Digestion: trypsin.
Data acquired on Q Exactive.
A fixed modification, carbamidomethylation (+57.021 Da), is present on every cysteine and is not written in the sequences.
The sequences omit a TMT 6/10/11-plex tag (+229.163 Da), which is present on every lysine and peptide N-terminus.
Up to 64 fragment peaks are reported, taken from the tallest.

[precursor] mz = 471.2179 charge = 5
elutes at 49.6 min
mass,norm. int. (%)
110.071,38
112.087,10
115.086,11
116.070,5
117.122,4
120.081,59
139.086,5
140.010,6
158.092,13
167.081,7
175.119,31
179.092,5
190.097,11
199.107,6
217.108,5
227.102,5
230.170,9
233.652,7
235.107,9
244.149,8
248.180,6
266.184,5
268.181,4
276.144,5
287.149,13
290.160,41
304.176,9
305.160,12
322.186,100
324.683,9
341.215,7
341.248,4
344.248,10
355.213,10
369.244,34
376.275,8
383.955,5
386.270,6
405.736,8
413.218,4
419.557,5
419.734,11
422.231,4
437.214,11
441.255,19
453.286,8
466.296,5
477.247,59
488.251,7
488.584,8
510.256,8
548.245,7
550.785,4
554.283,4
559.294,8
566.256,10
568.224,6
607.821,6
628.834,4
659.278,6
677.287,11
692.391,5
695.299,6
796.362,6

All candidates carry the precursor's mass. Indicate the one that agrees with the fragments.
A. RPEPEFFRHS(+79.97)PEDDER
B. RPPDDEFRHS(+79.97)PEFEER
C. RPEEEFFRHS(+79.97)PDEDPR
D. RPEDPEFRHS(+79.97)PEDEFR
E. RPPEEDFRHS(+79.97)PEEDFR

Final answer: E, RPPEEDFRHS(+79.97)PEEDFR.

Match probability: 99%
Matched peaks: 175.119 y1; 322.186 y2; 437.214 y3; 566.256 y4; 695.299 y5; 386.270 b1; 355.213 b4²⁺; 419.734 b5²⁺; 477.247 b6²⁺; 550.785 b7²⁺; 628.834 b8²⁺; 419.557 b8³⁺; 158.092 y1-NH3; 304.176 y2-H2O; 305.160 y2-NH3; 548.245 y4-H2O; 677.287 y5-H2O; 466.296 b2-NH3; 233.652 b2-NH3²⁺; 692.391 b4-NH3; 199.107 PE-CO internal; 227.102 PE internal; 568.224 PPEED internal; 110.071 immonium H; 112.087 immonium R-NH3; 120.081 immonium F; 230.170 cleaved tag